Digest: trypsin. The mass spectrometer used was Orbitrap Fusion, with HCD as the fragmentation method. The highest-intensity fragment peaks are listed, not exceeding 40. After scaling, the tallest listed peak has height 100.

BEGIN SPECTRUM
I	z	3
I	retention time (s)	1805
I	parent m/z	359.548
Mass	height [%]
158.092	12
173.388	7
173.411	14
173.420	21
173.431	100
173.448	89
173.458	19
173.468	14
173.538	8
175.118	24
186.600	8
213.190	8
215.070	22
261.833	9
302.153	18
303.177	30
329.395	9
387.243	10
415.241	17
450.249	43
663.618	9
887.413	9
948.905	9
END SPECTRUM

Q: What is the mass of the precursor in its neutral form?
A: 1075.622 Da, where the mass equals 3 times (m/z − 1.00728).

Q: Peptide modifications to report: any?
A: Yes, list acetylation on the N-terminus.

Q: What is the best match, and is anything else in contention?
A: (ac)-MKILVFGAR
Estimated confidence: 98%
Could also be: none found

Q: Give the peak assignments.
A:
y1-NH3	158.09
y1	175.12
b2	302.15
y3	303.18
a3	387.24
b3	415.24
y4	450.25

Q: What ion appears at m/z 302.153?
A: You are looking at b2 at m/z 302.153, which corresponds to the first 2 residues (MK), charge 1+.

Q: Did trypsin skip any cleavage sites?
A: 1, namely after K2.

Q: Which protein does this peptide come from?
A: D-2-hydroxyacid dehydrogenase (NAD(+)) (ldhA, Q5U922), residues 1 to 9 (other genes whose proteins hold it: 1).